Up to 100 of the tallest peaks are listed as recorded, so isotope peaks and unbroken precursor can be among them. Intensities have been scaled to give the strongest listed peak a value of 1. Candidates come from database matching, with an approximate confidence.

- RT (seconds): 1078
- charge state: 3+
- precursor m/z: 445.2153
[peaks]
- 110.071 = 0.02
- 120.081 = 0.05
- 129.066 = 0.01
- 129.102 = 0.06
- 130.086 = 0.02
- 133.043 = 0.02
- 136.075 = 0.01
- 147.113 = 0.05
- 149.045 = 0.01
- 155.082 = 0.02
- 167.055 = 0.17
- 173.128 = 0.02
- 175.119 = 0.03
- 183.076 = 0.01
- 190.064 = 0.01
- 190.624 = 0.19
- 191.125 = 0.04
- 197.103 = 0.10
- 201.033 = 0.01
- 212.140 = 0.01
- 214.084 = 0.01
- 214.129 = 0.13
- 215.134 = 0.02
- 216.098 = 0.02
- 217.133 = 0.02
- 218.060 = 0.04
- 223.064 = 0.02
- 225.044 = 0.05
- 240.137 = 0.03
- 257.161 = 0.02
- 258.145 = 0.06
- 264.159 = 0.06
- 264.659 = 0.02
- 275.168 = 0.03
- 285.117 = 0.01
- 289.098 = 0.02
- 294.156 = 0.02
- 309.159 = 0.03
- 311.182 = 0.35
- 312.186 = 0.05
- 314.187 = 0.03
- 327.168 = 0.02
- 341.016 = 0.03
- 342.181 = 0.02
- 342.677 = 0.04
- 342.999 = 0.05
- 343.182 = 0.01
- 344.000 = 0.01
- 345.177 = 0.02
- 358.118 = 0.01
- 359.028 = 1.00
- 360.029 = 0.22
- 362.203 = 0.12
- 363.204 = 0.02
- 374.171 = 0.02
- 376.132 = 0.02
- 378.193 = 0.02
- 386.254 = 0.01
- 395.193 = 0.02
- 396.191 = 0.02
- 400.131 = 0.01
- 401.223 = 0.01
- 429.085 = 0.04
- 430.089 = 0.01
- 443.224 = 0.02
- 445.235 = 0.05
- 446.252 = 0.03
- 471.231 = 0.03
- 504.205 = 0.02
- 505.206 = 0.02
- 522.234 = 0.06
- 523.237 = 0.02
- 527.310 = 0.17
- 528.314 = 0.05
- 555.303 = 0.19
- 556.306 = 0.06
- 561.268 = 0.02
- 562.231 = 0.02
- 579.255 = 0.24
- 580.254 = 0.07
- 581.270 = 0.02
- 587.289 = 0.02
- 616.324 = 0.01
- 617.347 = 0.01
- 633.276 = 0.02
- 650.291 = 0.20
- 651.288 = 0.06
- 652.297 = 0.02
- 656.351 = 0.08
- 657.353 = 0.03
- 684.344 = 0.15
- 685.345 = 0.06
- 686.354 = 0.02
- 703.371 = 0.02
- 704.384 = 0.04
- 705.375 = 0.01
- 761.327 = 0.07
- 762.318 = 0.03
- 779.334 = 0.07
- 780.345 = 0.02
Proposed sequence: GRPPFEAGC(cam)SQK, probability 99%
Modified residues: carbamidomethylation on C9; Precursor mass error: -0.3 ppm; Explained intensity: 51%; Cleavages seen: 9 of 11; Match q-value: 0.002
Peak assignments: 147.11 y1, 275.17 y2, 362.20 y3, 522.23 y4, 579.26 y5, 650.29 y6, 779.33 y7, 374.17 y10³⁺, 214.13 b2, 311.18 b3, 555.30 b5, 684.34 b6, 342.68 b6²⁺, 378.19 b7²⁺, 129.10 y1-H2O, 130.09 y1-NH3, 257.16 y2-H2O, 258.15 y2-NH3, 345.18 y3-NH3, 505.21 y4-NH3, 562.23 y5-NH3, 761.33 y7-H2O, 197.10 b2-NH3, 294.16 b3-NH3, 527.31 a5, 656.35 a6, 129.07 int. AG, 190.06 int. GC(cam)-CO, 216.10 int. SQ, 218.06 int. GC(cam), 289.10 int. AGC(cam), 342.18 int. PPF, 120.08 Imm-F, 133.04 Imm-C(cam), 215.13 b2+i, 312.19 b3+i, 343.18 b6²⁺+i, 363.20 y3+i, 523.24 y4+i, 528.31 a5+i, 556.31 b5+i, 580.25 y5+i, 657.35 a6+i, 685.35 b6+i, 686.35 b6+2i

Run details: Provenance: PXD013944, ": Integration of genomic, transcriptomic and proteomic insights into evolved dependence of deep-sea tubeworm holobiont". Conditions of this sample: organism: Paraescarpia echinospica with endosymbiont; material: trophosome; setting: deep-sea cold seep. The peptides come from proteins digested with trypsin. Instrument for these spectra: LTQ Orbitrap.